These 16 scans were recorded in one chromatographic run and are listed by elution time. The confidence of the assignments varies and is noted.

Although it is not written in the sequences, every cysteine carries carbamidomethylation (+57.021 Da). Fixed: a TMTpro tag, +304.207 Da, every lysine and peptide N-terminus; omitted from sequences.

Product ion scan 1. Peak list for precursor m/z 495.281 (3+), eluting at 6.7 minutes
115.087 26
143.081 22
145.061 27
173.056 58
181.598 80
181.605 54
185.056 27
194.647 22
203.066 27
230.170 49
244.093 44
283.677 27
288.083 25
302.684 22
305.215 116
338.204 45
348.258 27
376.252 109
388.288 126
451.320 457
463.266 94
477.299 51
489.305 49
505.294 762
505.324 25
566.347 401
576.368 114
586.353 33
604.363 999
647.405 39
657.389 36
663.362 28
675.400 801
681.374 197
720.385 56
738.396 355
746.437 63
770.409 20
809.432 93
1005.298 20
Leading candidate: AEVAAGDDK
Confidence in the match: 99%
Alternatives: nothing close
Modified residues: only the fixed ones | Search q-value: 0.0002
Marked peaks: 604.363 -> b3, 675.400 -> b4, 505.294 -> b2, 451.320 -> y1, 566.347 -> y2, 738.396 -> y4, 681.374 -> y3, 305.215 -> whole tag, 576.368 -> a3, 376.252 -> b1, 809.432 -> y5, 746.437 -> b5, 173.056 -> internal-GD, 720.385 -> y4-H2O, 477.299 -> a2, 244.093 -> internal-AGD, 647.405 -> a4, 657.389 -> b4-H2O, 586.353 -> b3-H2O, 663.362 -> y3-H2O, 145.061 -> internal-GD-CO, 283.677 -> y2^2, 348.258 -> a1, 115.087 -> internal-AA-CO, 288.083 -> internal-GDD, 143.081 -> internal-AA

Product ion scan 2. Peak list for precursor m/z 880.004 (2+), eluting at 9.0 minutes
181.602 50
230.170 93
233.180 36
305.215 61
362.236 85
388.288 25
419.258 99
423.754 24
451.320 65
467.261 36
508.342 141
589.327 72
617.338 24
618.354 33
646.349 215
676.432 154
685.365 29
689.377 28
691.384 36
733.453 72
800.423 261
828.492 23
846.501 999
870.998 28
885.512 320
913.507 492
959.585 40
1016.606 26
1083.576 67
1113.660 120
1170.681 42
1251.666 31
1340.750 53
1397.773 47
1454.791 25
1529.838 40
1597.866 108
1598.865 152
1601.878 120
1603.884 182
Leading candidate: GGP(ox)GGPGLP(ox)GPAGK
Confidence in the match: 75%
Alternatives: nothing close
Marked peaks: 846.501 -> y6, 913.507 -> b8, 885.512 -> a8, 800.423 -> b7, 646.349 -> b5, 676.432 -> y4, 508.342 -> y2, 1113.660 -> y9, 419.258 -> b2, 362.236 -> b1, 589.327 -> b4, 733.453 -> y5, 1083.576 -> b10, 451.320 -> y1, 305.215 -> whole tag, 1340.750 -> y12, 1397.773 -> y13, 1170.681 -> y10, 959.585 -> y7, 618.354 -> a5, 1251.666 -> b12, 870.998 -> precursor-H2O^2, 1016.606 -> y8

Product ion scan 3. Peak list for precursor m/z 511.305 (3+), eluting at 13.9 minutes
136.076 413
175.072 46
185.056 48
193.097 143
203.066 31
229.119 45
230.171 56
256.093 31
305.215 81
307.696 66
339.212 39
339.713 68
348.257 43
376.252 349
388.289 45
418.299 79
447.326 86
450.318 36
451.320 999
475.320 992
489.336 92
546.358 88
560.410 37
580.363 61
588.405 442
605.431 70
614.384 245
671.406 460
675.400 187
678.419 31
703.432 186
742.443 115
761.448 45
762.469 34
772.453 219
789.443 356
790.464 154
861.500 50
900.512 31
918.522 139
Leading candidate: AVIN(deam)SAGYK
Confidence in the match: 99%
Alternatives: nothing close
Modified residues: deamidation on N4 | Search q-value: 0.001
Marked peaks: 451.320 -> y1, 475.320 -> b2, 671.406 -> y3, 588.405 -> b3, 136.076 -> imm. Y, 376.252 -> b1, 614.384 -> y2, 772.453 -> b5-H2O, 703.432 -> b4, 790.464 -> b5, 918.522 -> b7, 742.443 -> y4, 447.326 -> a2, 305.215 -> whole tag, 307.696 -> y2^2, 861.500 -> b6, 185.056 -> internal-N(deam)S-H2O, 175.072 -> internal-N(deam)S-CO, 229.119 -> internal-IN(deam), 348.257 -> a1, 560.410 -> a3, 762.469 -> a5, 900.512 -> b7-H2O, 203.066 -> internal-N(deam)S

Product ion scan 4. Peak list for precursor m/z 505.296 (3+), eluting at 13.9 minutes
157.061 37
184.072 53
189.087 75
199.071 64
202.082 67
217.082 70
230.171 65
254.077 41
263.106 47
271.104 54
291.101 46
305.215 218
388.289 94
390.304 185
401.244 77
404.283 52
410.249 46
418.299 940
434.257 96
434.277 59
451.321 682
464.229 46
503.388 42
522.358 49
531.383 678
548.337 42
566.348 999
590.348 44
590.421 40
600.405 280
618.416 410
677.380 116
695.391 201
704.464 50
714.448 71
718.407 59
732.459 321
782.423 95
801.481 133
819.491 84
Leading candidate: ILSNSEDK
Confidence in the match: 99%
Alternatives: nothing close
Modified residues: only the fixed ones | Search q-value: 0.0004
Marked peaks: 566.348 -> y2, 418.299 -> b1, 451.321 -> y1, 531.383 -> b2, 618.416 -> b3, 732.459 -> b4, 600.405 -> b3-H2O, 305.215 -> whole tag, 695.391 -> y3, 390.304 -> a1, 801.481 -> b5-H2O, 677.380 -> y3-H2O, 782.423 -> y4, 819.491 -> b5, 189.087 -> internal-SE-CO, 714.448 -> b4-H2O, 217.082 -> internal-SE, 202.082 -> internal-SN, 199.071 -> internal-SE-H2O, 184.072 -> internal-SN-H2O, 704.464 -> a4, 548.337 -> y2-H2O, 503.388 -> a2, 590.421 -> a3

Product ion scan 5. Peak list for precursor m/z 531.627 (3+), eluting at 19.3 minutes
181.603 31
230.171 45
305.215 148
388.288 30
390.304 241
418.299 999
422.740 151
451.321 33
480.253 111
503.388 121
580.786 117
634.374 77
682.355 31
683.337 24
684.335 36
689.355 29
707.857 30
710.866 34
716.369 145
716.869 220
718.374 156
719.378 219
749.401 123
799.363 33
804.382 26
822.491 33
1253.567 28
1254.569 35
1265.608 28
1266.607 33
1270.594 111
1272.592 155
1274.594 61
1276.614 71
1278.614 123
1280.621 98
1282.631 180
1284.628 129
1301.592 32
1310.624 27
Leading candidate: unidentified

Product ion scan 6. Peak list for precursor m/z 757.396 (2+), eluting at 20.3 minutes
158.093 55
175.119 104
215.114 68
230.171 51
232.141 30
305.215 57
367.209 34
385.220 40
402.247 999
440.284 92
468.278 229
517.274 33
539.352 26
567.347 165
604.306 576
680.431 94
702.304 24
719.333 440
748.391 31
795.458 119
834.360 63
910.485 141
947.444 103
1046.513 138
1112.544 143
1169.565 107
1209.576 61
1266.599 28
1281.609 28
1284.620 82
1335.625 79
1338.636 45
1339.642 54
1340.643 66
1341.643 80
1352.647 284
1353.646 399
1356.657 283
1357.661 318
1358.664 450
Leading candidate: YVLDDSDGLGR
Confidence in the match: 99%
Alternatives: nothing close
Modified residues: only the fixed ones | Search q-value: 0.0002
Marked peaks: 402.247 -> y4, 604.306 -> y6, 719.333 -> y7, 468.278 -> b1, 567.347 -> b2, 1112.544 -> b7, 910.485 -> b5, 1046.513 -> y10, 795.458 -> b4, 1169.565 -> b8, 175.119 -> y1, 947.444 -> y9, 680.431 -> b3, 440.284 -> a1, 215.114 -> y2-NH3, 834.360 -> y8, 305.215 -> whole tag, 158.093 -> y1-NH3, 385.220 -> y4-NH3, 517.274 -> y5, 748.391 -> precursor-H2O^2, 232.141 -> y2, 539.352 -> a2, 702.304 -> y7-NH3

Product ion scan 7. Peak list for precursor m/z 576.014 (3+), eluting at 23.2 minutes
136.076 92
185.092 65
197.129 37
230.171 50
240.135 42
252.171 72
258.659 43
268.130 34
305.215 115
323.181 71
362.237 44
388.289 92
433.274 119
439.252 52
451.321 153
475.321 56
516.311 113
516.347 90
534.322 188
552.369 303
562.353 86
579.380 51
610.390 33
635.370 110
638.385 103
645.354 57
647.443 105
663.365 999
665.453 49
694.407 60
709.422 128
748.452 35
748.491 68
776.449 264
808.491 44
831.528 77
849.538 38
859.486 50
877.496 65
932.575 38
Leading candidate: GATEITTT(-h2o)ITK
Confidence in the match: 80%
Alternatives: GATEITT(-h2o)TITK, 10%
Localization is not certain.
Marked peaks for the leading candidate: 663.365 -> b4, 552.369 -> y2, 776.449 -> b5, 534.322 -> b3, 451.321 -> y1, 433.274 -> b2, 305.215 -> whole tag, 516.311 -> b3-H2O, 635.370 -> a4, 647.443 -> y3-H2O, 638.385 -> y9-H2O^2, 831.528 -> y5-H2O, 748.491 -> y4, 877.496 -> b6, 185.092 -> internal-TT(-h2o), 645.354 -> b4-H2O, 859.486 -> b6-H2O, 665.453 -> y3, 362.237 -> b1, 932.575 -> y6-H2O, 849.538 -> y5, 197.129 -> internal-T(-h2o)I, 748.452 -> a5

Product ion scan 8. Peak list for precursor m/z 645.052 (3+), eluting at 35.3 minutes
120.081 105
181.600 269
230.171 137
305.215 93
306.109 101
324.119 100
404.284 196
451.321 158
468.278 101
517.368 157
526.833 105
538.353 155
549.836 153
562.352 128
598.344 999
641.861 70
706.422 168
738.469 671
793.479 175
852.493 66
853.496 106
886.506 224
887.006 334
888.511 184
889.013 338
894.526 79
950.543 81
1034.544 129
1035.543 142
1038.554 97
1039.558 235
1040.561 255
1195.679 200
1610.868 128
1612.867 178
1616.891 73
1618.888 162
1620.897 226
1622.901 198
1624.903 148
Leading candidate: YVRPFLN(deam)SISK
Confidence in the match: 99%
Alternatives: nothing close
Modified residues: deamidation on N7 | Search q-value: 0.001
Marked peaks: 598.344 -> b7^2, 738.469 -> y4, 1195.679 -> b7, 706.422 -> b3-NH3, 451.321 -> y1, 538.353 -> y2, 853.496 -> y5, 120.081 -> imm. F, 468.278 -> b1, 305.215 -> whole tag, 950.543 -> b5-NH3, 641.861 -> b8^2

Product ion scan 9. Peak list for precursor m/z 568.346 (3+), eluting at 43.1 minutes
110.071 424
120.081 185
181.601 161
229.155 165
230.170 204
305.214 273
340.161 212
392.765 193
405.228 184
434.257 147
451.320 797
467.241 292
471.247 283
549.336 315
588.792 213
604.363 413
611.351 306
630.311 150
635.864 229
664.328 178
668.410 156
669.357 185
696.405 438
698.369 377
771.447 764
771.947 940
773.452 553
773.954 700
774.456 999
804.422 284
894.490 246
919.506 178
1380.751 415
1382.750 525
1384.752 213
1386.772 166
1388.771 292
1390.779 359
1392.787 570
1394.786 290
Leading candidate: no reliable match

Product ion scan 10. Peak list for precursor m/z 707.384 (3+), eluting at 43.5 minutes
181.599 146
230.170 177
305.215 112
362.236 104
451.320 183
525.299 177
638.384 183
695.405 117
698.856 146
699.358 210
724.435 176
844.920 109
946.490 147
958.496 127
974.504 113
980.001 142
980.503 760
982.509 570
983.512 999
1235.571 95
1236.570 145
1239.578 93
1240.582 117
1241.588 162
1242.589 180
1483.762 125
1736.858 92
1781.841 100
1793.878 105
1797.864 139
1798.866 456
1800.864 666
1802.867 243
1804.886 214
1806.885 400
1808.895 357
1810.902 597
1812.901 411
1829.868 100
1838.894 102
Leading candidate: GYLGPEQLPDCLK and a sodium ion in place of a proton (+21.982 Da), position not fixed by the fragments
Confidence in the match: 40%
Alternatives: nothing close
Marked peaks: 451.320 -> y1, 638.384 -> b3, 525.299 -> b2, 724.435 -> y3, 695.405 -> b4, 305.215 -> whole tag, 362.236 -> b1

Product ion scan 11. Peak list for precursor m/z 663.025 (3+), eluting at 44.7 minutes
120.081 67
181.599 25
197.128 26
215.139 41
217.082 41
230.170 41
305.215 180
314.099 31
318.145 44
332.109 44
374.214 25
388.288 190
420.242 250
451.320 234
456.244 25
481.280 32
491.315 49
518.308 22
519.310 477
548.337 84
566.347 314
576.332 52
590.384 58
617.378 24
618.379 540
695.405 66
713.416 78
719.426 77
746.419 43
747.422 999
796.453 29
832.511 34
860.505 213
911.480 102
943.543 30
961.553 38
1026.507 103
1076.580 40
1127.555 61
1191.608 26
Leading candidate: DVVELTDDT(-h2o)FDK
Confidence in the match: 85%
Alternatives: nothing close
Modified residues: dehydration on T9 | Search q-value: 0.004
Marked peaks: 747.422 -> b4, 618.379 -> b3, 519.310 -> b2, 566.347 -> y2, 420.242 -> b1, 451.320 -> y1, 860.505 -> b5, 305.215 -> whole tag, 1026.507 -> y6, 911.480 -> y5, 548.337 -> y2-H2O, 713.416 -> y3, 719.426 -> a4, 120.081 -> imm. F, 695.405 -> y3-H2O, 1127.555 -> y7, 590.384 -> a3, 491.315 -> a2, 332.109 -> internal-TDD, 217.082 -> internal-TD, 215.139 -> internal-LT, 1076.580 -> b7, 961.553 -> b6, 832.511 -> a5, 314.099 -> internal-DDT(-h2o), 943.543 -> b6-H2O, 796.453 -> y4, 197.128 -> internal-LT-H2O, 1191.608 -> b8, 456.244 -> y5^2

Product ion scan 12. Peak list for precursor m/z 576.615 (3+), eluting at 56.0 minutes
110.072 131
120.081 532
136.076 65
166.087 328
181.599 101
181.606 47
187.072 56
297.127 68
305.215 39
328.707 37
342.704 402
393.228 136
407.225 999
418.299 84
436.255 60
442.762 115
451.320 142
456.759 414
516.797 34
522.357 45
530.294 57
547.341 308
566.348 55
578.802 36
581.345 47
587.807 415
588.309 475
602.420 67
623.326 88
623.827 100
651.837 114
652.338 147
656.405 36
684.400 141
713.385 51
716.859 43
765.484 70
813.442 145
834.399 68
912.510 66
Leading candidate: LEHEVFDAGEMF
Confidence in the match: 99%
Alternatives: nothing close
Modified residues: only the fixed ones | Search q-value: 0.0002
Marked peaks: 407.225 -> b4^2, 120.081 -> imm. F, 588.309 -> b7^2 M+1, 587.807 -> b7^2, 456.759 -> b5^2, 342.704 -> b3^2, 166.087 -> y1, 547.341 -> b2, 652.338 -> b9^2 M+1, 813.442 -> b4, 684.400 -> b3, 110.072 -> imm. H, 651.837 -> b9^2, 623.827 -> b8^2 M+1, 623.326 -> b8^2, 418.299 -> b1, 297.127 -> y2, 912.510 -> b5, 530.294 -> b6^2, 187.072 -> internal-DA, 305.215 -> whole tag, 578.802 -> b7-H2O^2, 656.405 -> a3

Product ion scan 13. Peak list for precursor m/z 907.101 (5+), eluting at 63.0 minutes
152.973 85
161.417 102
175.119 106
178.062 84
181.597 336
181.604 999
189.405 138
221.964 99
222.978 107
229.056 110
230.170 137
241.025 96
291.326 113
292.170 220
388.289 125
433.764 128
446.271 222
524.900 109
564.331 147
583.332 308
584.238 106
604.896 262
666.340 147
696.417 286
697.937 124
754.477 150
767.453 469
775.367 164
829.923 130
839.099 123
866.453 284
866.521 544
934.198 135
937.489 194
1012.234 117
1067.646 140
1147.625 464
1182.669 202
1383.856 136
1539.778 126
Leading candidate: ATSIVKWISKQQNCQGGFSSTQDTVVALHALSR via the M+1 peak
Confidence in the match: 80%
Alternatives: nothing close
Marked peaks: 866.521 -> y8, 767.453 -> y7, 583.332 -> y5, 696.417 -> y6, 866.453 -> y16^2, 604.896 -> b6^2, 446.271 -> y4, 292.170 -> y5^2, 754.477 -> b8^2, 564.331 -> b3, 433.764 -> y8^2, 697.937 -> b7^2, 175.119 -> y1

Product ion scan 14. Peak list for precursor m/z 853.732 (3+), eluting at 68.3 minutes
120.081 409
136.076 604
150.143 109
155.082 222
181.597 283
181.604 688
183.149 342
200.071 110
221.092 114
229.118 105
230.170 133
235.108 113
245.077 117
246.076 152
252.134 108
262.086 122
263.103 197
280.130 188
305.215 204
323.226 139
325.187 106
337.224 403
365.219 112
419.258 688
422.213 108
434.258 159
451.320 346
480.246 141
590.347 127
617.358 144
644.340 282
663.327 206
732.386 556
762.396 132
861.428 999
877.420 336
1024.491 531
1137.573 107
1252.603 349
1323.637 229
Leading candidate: NPTDEYLDAM(ox)MNEAPGPINF
Confidence in the match: 50%
Alternatives: NPTDEYLDAMM(ox)NEAPGPINF, 50%
Localization is not certain.
Marked peaks for the leading candidate: 861.428 -> b5, 419.258 -> b1, 136.076 -> imm. Y, 732.386 -> b4, 1024.491 -> b6, 120.081 -> imm. F, 1252.603 -> b8, 644.340 -> y6, 1323.637 -> b9, 155.082 -> internal-PG, 305.215 -> whole tag, 263.103 -> y2-NH3, 280.130 -> y2, 617.358 -> b3, 245.077 -> internal-DE, 365.219 -> internal-PGPI, 252.134 -> internal-PGP, 1137.573 -> b7, 325.187 -> internal-PIN, 229.118 -> internal-LD

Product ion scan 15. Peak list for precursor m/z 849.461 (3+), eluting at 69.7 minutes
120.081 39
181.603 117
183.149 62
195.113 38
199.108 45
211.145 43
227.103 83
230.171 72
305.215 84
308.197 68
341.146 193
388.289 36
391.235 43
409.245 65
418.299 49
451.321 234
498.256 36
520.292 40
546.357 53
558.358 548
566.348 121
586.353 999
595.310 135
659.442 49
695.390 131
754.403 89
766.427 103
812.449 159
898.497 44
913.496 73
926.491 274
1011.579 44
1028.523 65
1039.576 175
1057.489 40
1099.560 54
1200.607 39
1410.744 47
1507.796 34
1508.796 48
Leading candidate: D(-h2o)AIPENLPPLTADFAEDK
Confidence in the match: 85%
Alternatives: nothing close
Modified residues: dehydration on D1 | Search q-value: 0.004
Marked peaks: 586.353 -> b3, 558.358 -> a3, 926.491 -> b6, 451.321 -> y1, 341.146 -> internal-PEN, 1039.576 -> b7, 812.449 -> b5, 595.310 -> internal-PPLTAD, 695.390 -> y3, 566.348 -> y2, 766.427 -> y4, 754.403 -> y11^2, 305.215 -> whole tag, 227.103 -> internal-PE, 913.496 -> y5, 308.197 -> internal-LPP, 409.245 -> internal-PPLT, 1028.523 -> y6, 183.149 -> internal-IP-CO, 1099.560 -> y7, 1508.796 -> y11 M+1, 1410.744 -> y10, 199.108 -> internal-PE-CO, 1011.579 -> a7, 898.497 -> a6, 211.145 -> internal-IP, 120.081 -> imm. F, 1200.607 -> y8, 195.113 -> internal-PP, 498.256 -> internal-PLTAD, 1507.796 -> y11

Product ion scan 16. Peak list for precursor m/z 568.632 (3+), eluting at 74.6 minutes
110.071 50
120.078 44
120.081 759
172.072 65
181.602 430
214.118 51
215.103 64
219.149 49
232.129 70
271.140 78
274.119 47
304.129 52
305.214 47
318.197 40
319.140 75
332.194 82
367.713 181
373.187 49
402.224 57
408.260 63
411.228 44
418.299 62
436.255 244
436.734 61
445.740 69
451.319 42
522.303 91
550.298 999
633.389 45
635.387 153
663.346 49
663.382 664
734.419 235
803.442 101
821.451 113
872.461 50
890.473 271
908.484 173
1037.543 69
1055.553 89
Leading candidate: MNLASSFVNGFVN
Confidence in the match: 99%
Alternatives: nothing close
Modified residues: only the fixed ones | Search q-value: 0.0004
Marked peaks: 550.298 -> b2, 120.081 -> imm. F, 663.382 -> b3, 890.473 -> b6-H2O, 436.255 -> b1, 734.419 -> b4, 908.484 -> b6, 635.387 -> a3, 821.451 -> b5, 803.442 -> b5-H2O, 522.303 -> a2, 1055.553 -> b7, 271.140 -> internal-VNG, 319.140 -> internal-NGF, 232.129 -> y2, 1037.543 -> b7-H2O, 172.072 -> internal-NG, 215.103 -> y2-NH3, 408.260 -> a1, 214.118 -> y2-H2O, 305.214 -> whole tag

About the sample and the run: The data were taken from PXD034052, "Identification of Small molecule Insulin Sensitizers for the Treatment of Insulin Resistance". The sample comes from Mus musculus. Conditions of this sample: multiplex: pooled TMTpro-16plex channels of mixed experimental conditions. Proteins were cut into peptides with trypsin. Recorded with HCD fragmentation (instrument: Orbitrap Eclipse).